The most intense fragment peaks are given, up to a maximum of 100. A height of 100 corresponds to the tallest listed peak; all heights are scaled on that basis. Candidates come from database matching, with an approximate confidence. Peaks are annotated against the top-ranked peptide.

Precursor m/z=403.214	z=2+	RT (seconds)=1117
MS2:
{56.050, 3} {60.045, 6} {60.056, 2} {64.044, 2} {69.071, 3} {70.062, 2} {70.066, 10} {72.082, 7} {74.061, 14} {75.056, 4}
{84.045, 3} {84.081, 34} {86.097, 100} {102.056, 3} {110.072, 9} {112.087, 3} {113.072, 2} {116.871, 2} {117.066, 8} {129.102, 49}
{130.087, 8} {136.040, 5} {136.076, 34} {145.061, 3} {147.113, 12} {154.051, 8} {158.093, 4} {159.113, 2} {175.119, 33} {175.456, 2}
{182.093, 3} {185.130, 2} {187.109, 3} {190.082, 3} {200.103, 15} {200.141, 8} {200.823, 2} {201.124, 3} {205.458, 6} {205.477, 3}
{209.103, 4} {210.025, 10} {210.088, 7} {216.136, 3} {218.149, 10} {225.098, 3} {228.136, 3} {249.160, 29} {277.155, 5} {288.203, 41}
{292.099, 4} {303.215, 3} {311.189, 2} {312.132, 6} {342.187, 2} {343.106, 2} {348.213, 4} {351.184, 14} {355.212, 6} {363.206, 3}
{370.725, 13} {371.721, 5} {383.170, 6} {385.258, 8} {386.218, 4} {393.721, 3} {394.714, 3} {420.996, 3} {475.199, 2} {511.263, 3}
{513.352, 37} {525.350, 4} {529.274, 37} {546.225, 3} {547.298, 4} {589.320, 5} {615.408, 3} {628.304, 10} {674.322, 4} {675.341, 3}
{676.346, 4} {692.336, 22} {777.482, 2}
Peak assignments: y1 (147.113); y2 (218.149); y3 (355.212); y5 (529.274); y6 (692.336); b2 (277.155); y1-H2O (129.102); y1-NH3 (130.087); y2-H2O (200.141); y2-NH3 (201.124); y5-H2O (511.263); y6-H2O (674.322); a2 (249.160); int(SSH) (312.132); int(SSHA) (383.170); immonium S (60.045); immonium K-NH3 (84.081); immonium L/I (86.097); immonium H (110.072); immonium Y (136.076)
Proposed sequence: IYSSHAK, 0.95
Modified residues: none | Formula: C36H56N10O11 | Monoisotopic mass: 804.4130 Da | Matched intensity: 50% | Cleavages seen: 5 of 6 | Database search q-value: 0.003 | Residues the ladder does not order: none

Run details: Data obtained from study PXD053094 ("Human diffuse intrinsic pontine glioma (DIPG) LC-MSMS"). Sampled organism(s): Homo sapiens. Recorded for this sample: material: anti-Flag immunoprecipitate from whole-cell lysate; extract: Flag affinity pull-down, SDS-PAGE gel bands. Cleavage enzyme: trypsin. The mass spectrometer used was Q Exactive HF, with HCD as the fragmentation method.